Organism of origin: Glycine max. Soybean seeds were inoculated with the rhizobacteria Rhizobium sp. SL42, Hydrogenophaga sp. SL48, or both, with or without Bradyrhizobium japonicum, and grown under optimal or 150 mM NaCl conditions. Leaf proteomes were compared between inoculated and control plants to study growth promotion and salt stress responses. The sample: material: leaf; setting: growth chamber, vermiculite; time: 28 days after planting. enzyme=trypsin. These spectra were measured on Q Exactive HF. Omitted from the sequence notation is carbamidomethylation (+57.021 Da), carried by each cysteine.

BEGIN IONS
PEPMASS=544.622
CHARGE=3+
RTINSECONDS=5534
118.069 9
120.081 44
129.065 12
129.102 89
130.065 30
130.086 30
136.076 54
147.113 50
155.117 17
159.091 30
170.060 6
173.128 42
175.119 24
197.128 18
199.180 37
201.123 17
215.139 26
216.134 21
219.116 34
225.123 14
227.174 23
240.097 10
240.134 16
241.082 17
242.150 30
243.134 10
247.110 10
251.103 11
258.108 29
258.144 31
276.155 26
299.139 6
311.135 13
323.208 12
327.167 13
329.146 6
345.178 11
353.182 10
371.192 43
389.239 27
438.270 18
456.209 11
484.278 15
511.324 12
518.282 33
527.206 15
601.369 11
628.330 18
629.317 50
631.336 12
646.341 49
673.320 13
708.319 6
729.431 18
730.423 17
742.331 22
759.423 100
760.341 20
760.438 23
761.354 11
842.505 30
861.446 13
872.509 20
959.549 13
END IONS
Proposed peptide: SKEAQESILQEIEK (0.99)
Calculated mass: 1630.8414 Da
Explained intensity: 48%
Bonds covered: 10 of 13
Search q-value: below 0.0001
Taxon: Glycine max
Precursor neutral mass: 1630.844 Da
Order not fixed by the main ion series: S1-K2, A4-E6
Peak identities: {"147.113": "y1", "276.155": "y2", "389.239": "y3", "518.282": "y4", "646.341": "y5", "759.423": "y6", "872.509": "y7", "959.549": "y8", "216.134": "b2", "345.178": "b3", "673.320": "b6", "760.341": "b7", "129.102": "y1-H2O", "130.086": "y1-NH3", "258.144": "y2-H2O", "628.330": "y5-H2O", "629.317": "y5-NH3", "327.167": "b3-H2O", "742.331": "b7-H2O", "311.135": "int(EAQ-H2O)", "329.146": "int(EAQ)", "353.182": "int(LQE-H2O)", "371.192": "int(LQE)", "484.278": "int(ILQE)"}